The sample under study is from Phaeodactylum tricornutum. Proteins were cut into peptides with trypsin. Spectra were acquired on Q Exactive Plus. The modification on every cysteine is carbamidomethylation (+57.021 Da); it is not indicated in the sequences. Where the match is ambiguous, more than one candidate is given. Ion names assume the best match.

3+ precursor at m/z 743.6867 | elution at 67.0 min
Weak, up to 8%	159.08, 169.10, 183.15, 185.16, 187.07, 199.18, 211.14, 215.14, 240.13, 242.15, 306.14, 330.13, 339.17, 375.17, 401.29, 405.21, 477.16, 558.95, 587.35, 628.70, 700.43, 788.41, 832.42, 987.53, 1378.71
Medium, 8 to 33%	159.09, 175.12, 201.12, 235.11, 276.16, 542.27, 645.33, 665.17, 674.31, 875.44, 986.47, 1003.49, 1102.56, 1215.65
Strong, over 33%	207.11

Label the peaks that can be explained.
159.08 → internal-AD-CO
175.12 → y1
187.07 → internal-AD
207.11 → a2
235.11 → b2
306.14 → b3
330.13 → internal-DVD
405.21 → y3
542.27 → y4
788.41 → y6
875.44 → y7
986.47 → y8-NH3
1003.49 → y8
1102.56 → y9
1215.65 → y10
1378.71 → y11

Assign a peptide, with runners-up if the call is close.
- SFADVDDTYLVQSFVHETR (prob. 0.99)

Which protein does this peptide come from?
Damage-specific DNA binding protein 1 (DDB1, B7G6V5), residues 483 to 501.

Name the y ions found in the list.
y1, y3, y4, y6, y7, y8, y9, y10 and y11.